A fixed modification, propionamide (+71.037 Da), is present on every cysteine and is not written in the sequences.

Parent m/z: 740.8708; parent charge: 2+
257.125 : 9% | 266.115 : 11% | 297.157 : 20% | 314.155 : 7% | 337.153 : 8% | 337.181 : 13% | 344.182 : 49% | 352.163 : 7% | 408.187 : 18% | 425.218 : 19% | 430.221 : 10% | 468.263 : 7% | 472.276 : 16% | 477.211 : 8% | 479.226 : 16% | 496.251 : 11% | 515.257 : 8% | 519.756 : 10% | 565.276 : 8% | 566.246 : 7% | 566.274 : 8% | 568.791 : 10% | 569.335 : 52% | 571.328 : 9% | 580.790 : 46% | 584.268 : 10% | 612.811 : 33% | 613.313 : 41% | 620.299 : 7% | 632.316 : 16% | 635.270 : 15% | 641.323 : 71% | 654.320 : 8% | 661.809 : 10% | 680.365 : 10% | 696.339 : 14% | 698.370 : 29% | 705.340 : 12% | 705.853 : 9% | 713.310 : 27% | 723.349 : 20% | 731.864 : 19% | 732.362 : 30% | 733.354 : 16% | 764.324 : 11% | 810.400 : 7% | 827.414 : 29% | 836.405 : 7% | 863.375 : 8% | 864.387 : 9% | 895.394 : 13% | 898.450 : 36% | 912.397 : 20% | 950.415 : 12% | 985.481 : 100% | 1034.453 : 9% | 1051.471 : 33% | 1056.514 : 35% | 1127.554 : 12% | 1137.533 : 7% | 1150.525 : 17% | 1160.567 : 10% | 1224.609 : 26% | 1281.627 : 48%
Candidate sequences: {"AQGPAASAEEPKPVE": 0.99}
PTMs: none | Chemical formula: C63H101N17O24 | Calculated mass: 1479.7205 Da | Share of listed intensity explained: 68% | Peptide ends: one end was not made by the enzyme
Peak labels:
257.125 b_3
297.157 GPAA internal
337.153 b_4-NH3
344.182 y_3
408.187 b_5-NH3
425.218 b_5
472.276 y_4
479.226 b_6-NH3
496.251 b_6
519.756 y_10-H2O²⁺
565.276 b_7-H2O
569.335 y_5
612.811 y_12²⁺
613.313 y_12²⁺ iso1
632.316 y_13-H2O²⁺
641.323 y_13²⁺
654.320 b_8
680.365 y_6-H2O
696.339 y_14-H2O²⁺
698.370 y_6
705.340 y_14²⁺
731.864 prec-H2O²⁺
732.362 prec-NH3²⁺
810.400 y_7-NH3
827.414 y_7
898.450 y_8
912.397 b_10
985.481 y_9
1056.514 y_10
1127.554 y_11
1137.533 b_12
1224.609 y_12
1281.627 y_13

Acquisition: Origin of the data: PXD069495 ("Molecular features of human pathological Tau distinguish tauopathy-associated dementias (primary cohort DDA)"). Taxon: Homo sapiens. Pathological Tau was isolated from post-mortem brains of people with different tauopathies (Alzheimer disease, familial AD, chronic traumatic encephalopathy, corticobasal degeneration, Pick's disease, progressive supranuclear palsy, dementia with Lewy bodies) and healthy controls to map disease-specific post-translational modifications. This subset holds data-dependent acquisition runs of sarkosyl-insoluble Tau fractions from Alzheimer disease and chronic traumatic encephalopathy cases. Sample details: material: cerebral cortex; clinical group: Alzheimer disease; extract: sarkosyl-insoluble fraction. The protein sample was treated with trypsin for digestion. These spectra were measured on timsTOF Pro.